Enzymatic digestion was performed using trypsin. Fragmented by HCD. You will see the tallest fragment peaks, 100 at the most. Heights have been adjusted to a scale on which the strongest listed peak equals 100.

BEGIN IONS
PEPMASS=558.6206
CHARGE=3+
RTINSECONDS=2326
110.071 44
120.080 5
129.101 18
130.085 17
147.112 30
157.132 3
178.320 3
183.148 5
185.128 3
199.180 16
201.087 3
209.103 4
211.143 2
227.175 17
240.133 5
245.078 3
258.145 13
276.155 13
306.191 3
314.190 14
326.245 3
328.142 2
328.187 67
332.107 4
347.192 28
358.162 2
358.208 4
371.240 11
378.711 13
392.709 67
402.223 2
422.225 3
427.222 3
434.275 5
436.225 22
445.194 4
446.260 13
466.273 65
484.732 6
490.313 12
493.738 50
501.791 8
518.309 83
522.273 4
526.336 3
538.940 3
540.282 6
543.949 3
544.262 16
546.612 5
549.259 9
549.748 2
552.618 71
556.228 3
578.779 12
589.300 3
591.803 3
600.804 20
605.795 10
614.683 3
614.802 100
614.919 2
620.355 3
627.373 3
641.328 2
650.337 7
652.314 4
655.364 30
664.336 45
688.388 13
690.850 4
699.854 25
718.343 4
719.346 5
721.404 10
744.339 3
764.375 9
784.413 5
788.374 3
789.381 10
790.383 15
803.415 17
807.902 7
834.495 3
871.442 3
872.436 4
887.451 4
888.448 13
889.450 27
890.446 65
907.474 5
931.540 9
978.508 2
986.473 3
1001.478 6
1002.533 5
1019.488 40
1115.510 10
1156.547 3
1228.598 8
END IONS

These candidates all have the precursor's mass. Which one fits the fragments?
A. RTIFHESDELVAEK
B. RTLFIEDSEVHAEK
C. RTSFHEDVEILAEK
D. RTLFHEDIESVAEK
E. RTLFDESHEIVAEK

A fits best. Matching the b and y ions to the spectrum gives 27 for A, 11 for B, 7 for C, 20 for D and 18 for E.

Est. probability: 99%
Assigned peaks:
ion	m/z
immonium H	110.071
immonium F	120.080
y1-H2O	129.101
y1-NH3	130.085
y1	147.112
int(AE)	201.087
int(DE)	245.078
y2-H2O	258.145
y2	276.155
b5++	328.187
int(ESD)	332.107
y3	347.192
int(DEL)	358.162
b3	371.240
b6++	392.709
b7-H2O++	427.222
b7++	436.225
int(SDEL)	445.194
y4	446.260
b8-H2O++	484.732
a4	490.313
b8++	493.738
b4	518.309
b9-H2O++	549.259
b9-NH3++	549.748
p-H2O+++	552.618
y10++	578.779
b10-H2O++	605.795
b10++	614.802
a5	627.373
y11++	652.314
b5	655.364
b11++	664.336
y6	688.388
b12-H2O++	690.850
b12++	699.854
b13++	764.375
b6	784.413
y7	803.415
b7	871.442
y8-H2O	872.436
y8	890.446
b8	986.473
y9-H2O	1001.478
y9	1019.488
b9	1115.510
y10	1156.547
b10	1228.598